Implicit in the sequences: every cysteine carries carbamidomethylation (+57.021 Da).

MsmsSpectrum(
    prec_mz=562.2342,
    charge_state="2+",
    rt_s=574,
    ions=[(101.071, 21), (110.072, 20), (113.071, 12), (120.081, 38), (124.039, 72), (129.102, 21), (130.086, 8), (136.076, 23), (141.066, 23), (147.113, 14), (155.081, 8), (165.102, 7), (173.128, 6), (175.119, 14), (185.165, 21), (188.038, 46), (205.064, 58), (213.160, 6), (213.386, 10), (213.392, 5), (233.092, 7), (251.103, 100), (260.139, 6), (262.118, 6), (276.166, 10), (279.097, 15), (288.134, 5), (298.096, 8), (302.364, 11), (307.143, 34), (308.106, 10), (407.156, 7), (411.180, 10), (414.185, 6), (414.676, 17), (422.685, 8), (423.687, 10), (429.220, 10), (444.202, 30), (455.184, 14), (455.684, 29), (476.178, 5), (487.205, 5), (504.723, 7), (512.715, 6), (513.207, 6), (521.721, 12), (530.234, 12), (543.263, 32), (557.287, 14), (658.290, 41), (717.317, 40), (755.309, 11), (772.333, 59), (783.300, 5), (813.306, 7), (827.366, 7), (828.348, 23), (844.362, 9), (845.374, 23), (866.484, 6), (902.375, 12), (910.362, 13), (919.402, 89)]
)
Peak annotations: 147.113: y1 +K | 307.143: y2 +C | 444.202: y3 +H | 557.287: y4 +I | 717.317: y5 +C | 845.374: y6 +Q | 504.723: y7++ +Y | 279.097: b2 +DY | 407.156: b3 +Q | 129.102: y1-H2O | 130.086: y1-NH3 | 828.348: y6-NH3 | 414.676: y6-NH3++ | 251.103: a2 | 411.180: internal CIH | 101.071: immonium Q | 110.072: immonium H | 136.076: immonium Y
Best candidate: DYQCIHCK, probability 90%
PTMs: only the fixed ones; Elemental formula: C46H70N14O15S2; Monoisotopic mass: 1122.4587 Da; Explained intensity: 35%; Backbone bonds with an ion: 7 of 7; Termini: one end was not made by the enzyme; Residues the ladder does not order: none

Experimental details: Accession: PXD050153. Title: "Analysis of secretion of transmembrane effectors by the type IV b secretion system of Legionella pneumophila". Taxon: Legionella pneumophila. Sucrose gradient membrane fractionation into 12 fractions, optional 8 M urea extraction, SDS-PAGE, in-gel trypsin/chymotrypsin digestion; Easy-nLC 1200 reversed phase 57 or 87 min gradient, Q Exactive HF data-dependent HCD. The peptides result from digestion with trypsin. The peptide ions were fragmented by HCD.